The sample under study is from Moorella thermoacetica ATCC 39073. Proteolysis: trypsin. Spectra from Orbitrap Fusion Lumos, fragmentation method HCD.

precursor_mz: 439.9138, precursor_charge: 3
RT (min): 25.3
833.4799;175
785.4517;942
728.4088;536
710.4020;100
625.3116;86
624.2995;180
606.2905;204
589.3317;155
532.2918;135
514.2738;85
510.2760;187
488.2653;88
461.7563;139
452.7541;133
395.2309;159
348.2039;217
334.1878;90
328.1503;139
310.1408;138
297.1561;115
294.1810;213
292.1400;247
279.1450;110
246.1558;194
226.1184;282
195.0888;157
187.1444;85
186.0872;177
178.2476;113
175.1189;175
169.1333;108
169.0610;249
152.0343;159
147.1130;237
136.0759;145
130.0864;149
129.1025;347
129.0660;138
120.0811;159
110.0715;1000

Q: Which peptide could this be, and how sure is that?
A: GQPLHPVTIEAR
Conf.: 99%

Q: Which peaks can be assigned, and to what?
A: imm(H) = 110.0715, b2-NH3 = 169.0610, y1 = 175.1189, b2 = 186.0872, y2 = 246.1558, HPV internal = 334.1878, PLH internal = 348.2039, y8-H2O++ = 452.7541, y8++ = 461.7563, y5 = 589.3317, y7 = 785.4517
Likely co-fragmented peptide: APQPETIPGHPVHTFK [z=4] - y1 = 147.1130, y2 = 294.1810, b3 = 297.1561, y3 = 395.2309, b6 = 624.2995, y6 = 728.4088